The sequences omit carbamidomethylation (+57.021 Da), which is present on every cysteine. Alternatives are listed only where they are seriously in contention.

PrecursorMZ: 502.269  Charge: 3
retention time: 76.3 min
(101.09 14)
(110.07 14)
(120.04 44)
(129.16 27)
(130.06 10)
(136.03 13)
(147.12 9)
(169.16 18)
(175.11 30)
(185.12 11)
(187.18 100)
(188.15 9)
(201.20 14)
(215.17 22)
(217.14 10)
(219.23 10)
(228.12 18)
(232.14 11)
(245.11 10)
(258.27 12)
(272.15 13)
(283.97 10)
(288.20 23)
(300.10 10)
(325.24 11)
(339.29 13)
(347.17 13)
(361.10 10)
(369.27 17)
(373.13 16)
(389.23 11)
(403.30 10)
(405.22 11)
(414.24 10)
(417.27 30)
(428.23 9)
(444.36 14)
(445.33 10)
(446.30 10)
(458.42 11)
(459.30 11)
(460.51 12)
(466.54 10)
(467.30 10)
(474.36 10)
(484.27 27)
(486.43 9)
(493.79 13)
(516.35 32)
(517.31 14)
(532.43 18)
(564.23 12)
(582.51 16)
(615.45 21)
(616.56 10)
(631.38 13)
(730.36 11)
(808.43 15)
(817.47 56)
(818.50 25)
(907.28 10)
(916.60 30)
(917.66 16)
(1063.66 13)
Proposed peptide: TLGGIFVSDVFHGR, secure, 99%
Modified residues: none
Elemental formula: C69H105N19O19
Theoretical neutral mass: 1503.7834 Da
Explained intensity: 48%
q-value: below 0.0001
Taxon: Toxoplasma gondii
Neutral mass: 1503.785 Da
Residues whose order the peaks leave open: T1-L2, G4-I5
Fragment annotation: 187.18 a2 | 817.47 y7 | 120.04 F immonium | 516.35 y4 | 916.60 y8 | 175.11 y1 | 818.50 y7 13C | 215.17 b2 | 615.45 y5 | 532.43 y9^2 | 369.27 y3 | 917.66 y8 13C | 517.31 y4 13C | 110.07 H immonium | 1063.66 y9 | 272.15 b3 | 730.36 y6 | 185.12 y3^2 | 232.14 y2 | 616.56 y5 13C | 486.43 b10-H2O^2

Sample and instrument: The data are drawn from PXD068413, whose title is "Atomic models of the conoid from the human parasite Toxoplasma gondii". The sample under study is from Toxoplasma gondii. Cryo-EM structures of the Toxoplasma gondii conoid complexes were determined and conoid proteins identified. Proteomics of isolated conoid preparations (gel-separated, pooled sections) supported protein identification; a single run is deposited. Cleavage enzyme: trypsin. Note that the instrument was Orbitrap Eclipse. Fragments were measured at unit resolution, so match them within 0.5 m/z.